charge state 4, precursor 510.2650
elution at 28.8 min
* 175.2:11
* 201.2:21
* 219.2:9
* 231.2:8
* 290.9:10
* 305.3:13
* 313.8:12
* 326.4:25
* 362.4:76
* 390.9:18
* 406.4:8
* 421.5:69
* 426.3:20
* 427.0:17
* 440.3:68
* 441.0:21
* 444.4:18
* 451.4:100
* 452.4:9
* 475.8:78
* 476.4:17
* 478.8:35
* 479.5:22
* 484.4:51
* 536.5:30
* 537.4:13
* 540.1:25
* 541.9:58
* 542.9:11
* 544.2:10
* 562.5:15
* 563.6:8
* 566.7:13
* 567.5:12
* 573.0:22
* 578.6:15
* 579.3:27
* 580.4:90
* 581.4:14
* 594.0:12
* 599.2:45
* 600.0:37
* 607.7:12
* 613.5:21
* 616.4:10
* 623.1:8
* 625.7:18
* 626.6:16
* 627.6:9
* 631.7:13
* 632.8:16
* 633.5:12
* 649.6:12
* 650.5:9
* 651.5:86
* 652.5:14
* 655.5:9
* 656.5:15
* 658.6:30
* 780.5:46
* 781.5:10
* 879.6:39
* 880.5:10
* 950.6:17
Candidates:
1. [iTRAQ8plex]-RFDEDDDK[iTRAQ8plex]SFR - 99%
Modified residues: an iTRAQ 8-plex tag on the N-terminus and an iTRAQ 8-plex tag on K8
Precursor error: -3.3 ppm
Share of listed intensity explained: 33%
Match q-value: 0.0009
Precursor neutral mass: 2037.031 Da
Fragment annotation: 175.2 -> y1, 421.5 -> y4^2+, 478.8 -> y5^2+, 536.5 -> y6^2+, 594.0 -> y7^2+, 658.6 -> y8^2+, 231.2 -> b1^2+, 362.4 -> b3^2+, 427.0 -> b4^2+, 484.4 -> b5^2+, 541.9 -> b6^2+, 599.2 -> b7^2+, 580.4 -> a2

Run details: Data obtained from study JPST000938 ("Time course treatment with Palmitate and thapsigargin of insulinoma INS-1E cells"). Taxon: Rattus rattus. Sample details: material: INS-1E insulinoma cells; strain: INS-1E. The protease used was trypsin. Fragmentation: CID; instrument: LTQ Orbitrap Velos. Fragment tolerance: 0.5 m/z.